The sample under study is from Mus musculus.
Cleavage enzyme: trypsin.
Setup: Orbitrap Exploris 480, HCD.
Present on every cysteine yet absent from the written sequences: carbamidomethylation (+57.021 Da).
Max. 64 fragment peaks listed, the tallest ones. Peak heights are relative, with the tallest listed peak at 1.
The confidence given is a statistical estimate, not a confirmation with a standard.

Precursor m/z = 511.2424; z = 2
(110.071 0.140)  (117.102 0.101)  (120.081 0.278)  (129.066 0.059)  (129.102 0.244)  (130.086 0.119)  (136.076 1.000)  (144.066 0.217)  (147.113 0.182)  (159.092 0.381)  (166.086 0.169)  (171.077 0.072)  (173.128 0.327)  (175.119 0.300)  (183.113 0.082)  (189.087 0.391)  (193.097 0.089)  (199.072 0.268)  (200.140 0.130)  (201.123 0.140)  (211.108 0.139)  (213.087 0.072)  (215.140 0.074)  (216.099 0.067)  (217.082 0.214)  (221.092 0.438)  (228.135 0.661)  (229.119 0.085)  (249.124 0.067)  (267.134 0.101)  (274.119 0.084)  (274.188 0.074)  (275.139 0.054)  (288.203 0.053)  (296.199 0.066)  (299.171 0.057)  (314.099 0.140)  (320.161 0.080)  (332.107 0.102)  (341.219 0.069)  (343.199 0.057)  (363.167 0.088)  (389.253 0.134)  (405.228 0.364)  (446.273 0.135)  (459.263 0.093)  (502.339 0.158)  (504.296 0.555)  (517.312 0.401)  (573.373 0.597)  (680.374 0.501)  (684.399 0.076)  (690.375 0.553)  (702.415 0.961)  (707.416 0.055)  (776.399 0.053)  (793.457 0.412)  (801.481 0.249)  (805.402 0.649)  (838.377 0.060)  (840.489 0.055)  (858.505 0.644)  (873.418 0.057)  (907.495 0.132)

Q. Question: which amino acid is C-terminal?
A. Residue: arginine (R).

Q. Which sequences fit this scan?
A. DTDWVMVR
Probability: 0.99

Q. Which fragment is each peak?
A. imm W (159.092), y1 (175.119), a2 (189.087), b2-H2O (199.072), b2 (217.082), y2 (274.188), b3-H2O (314.099), b3 (332.107), y3 (405.228), y4 (504.296), y5 (690.375), y6 (805.402)
Likely also present: YGVEALTLR, 2+, precursor 511.29. Ions: b2 (221.092), y2 (288.203), b3 (320.161), y3 (389.253), y5 (573.373), y6 (702.415), y7 (801.481), y8 (858.505)